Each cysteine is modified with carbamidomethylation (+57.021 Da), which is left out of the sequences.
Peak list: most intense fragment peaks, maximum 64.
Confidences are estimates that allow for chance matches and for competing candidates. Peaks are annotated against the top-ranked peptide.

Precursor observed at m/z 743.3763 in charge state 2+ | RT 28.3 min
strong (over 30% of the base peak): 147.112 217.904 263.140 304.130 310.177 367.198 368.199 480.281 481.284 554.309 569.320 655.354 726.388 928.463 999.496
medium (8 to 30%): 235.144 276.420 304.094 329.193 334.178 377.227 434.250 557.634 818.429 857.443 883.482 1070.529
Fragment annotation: 329.193: y3; 554.309: y5; 655.354: y6; 726.388: y7; 857.443: y8; 928.463: y9; 999.496: y10; 1070.529: y11; 304.130: MAT internal
ID: TTAAAAAAMATPQPGR
Reliability: confident
Modified residues: none | Chemical formula: C61H104N20O21S | Mass error: -1.7 ppm | Explained intensity: 31% | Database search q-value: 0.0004 | Source protein: Lamin-B2 (LMNB2, F1MJI7)

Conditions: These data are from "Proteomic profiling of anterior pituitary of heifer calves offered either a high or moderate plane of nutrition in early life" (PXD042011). The sample was taken from Bos taurus. Protein digestion was performed with trypsin. Fragmentation was carried out by HCD, with Q Exactive HF as the instrument.